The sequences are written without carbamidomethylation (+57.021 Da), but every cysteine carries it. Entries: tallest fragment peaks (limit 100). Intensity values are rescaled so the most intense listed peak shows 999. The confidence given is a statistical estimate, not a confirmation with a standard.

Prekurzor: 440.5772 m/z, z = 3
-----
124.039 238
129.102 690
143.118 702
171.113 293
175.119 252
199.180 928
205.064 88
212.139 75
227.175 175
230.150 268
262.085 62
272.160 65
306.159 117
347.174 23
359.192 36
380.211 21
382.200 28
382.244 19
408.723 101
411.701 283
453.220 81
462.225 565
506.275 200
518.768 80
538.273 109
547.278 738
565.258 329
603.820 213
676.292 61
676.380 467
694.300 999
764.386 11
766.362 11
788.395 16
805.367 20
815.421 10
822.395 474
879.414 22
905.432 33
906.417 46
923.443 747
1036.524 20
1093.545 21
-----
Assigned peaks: {"175.119": "y1 +R", "306.159": "y2 +M", "565.258": "y4 +CV", "694.300": "y5 +E", "822.395": "y6 +K", "411.701": "y6^2", "923.443": "y7 +T", "462.225": "y7^2", "1036.524": "y8 +I", "518.768": "y8^2", "1093.545": "y9 +G", "547.278": "y9^2", "603.820": "y10^2 +L", "227.175": "b2 +LL", "676.292": "y5-H2O", "805.367": "y6-NH3", "905.432": "y7-H2O", "906.417": "y7-NH3", "453.220": "y7-H2O^2", "538.273": "y9-H2O^2", "199.180": "a2", "143.118": "LG-CO internal", "171.113": "LG internal", "212.139": "TK-H2O internal", "230.150": "TK internal", "272.160": "GIT internal", "359.192": "TKE internal"}
Candidate peptides:
#1 LLGITKECVMR, 99%
Molecular formula: C56H102N16O16S2 | Theoretical neutral mass: 1318.7101 Da | Error: -0.3 ppm | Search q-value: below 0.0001 | Order not shown by the fragments: C8-V9

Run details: Species: Homo sapiens. The proteins had been digested by trypsin. The data were collected using HCD fragmentation.